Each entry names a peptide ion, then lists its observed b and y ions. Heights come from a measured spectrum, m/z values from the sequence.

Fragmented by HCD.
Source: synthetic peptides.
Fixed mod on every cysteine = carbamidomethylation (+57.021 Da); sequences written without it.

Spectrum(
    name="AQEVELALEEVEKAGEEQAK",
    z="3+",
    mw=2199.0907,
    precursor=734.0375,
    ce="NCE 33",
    peak_list={147.113: (0.10, "y1"), 200.103: (1.00, "b2"), 218.150: (0.15, "y2"), 329.146: (0.52, "b3"), 346.208: (0.08, "y3"), 428.214: (0.07, "b4"), 430.727: (0.02, "y8²⁺"), 475.251: (0.11, "y4"), 544.783: (0.03, "y10²⁺"), 604.294: (0.04, "y5"), 609.304: (0.08, "y11²⁺"), 661.315: (0.28, "y6"), 670.341: (0.02, "b6"), 673.825: (0.13, "y12²⁺"), 730.367: (0.25, "y13²⁺"), 732.352: (0.33, "y7"), 765.886: (0.31, "y14²⁺"), 822.428: (0.28, "y15²⁺"), 860.447: (0.23, "y8"), 886.949: (0.29, "y16²⁺"), 936.483: (0.21, "y17²⁺"), 983.504: (0.01, "b9"), 989.490: (0.27, "y9"), 991.981: (0.05, "b18²⁺"), 1001.005: (0.23, "y18²⁺"), 1088.558: (0.19, "y10"), 1217.601: (0.18, "y11"), 1346.643: (0.21, "y12"), 1459.728: (0.10, "y13"), 1530.765: (0.06, "y14")}
)

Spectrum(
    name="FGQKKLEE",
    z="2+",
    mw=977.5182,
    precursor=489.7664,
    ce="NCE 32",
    peak_list={148.060: (0.37, "y1"), 205.097: (0.18, "b2"), 277.103: (0.06, "y2"), 333.156: (0.10, "b3"), 351.719: (0.06, "b6²⁺"), 387.721: (0.08, "y6²⁺"), 416.240: (1.00, "b7²⁺"), 461.251: (0.07, "b4"), 518.282: (0.21, "y4"), 589.346: (0.07, "b5"), 646.377: (0.32, "y5"), 702.430: (0.18, "b6"), 774.436: (0.06, "y6"), 831.472: (0.39, "b7")}
)

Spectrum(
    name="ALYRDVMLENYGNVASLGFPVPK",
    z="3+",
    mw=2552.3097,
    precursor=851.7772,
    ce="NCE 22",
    peak_list={244.166: (0.25, "y2"), 440.287: (0.11, "y4"), 546.281: (0.06, "b9²⁺"), 587.355: (0.08, "y5"), 603.303: (0.06, "b10²⁺"), 644.377: (0.15, "y6"), 684.834: (0.06, "b11²⁺"), 718.388: (0.02, "b6"), 757.461: (0.08, "y7"), 770.367: (0.09, "b13²⁺"), 819.901: (0.38, "b14²⁺"), 844.493: (0.19, "y8"), 849.429: (0.06, "b7"), 852.951: (1.00, "y16²⁺"), 855.419: (0.04, "b15²⁺"), 898.935: (0.02, "b16²⁺"), 915.530: (0.34, "y9"), 962.513: (0.08, "b8"), 983.988: (0.04, "b18²⁺"), 1014.598: (0.02, "y10"), 1057.522: (0.02, "b19²⁺"), 1091.555: (0.08, "b9"), 1128.641: (0.04, "y11"), 1155.583: (0.06, "b21²⁺"), 1185.663: (0.09, "y12"), 1205.598: (0.06, "b10")}
)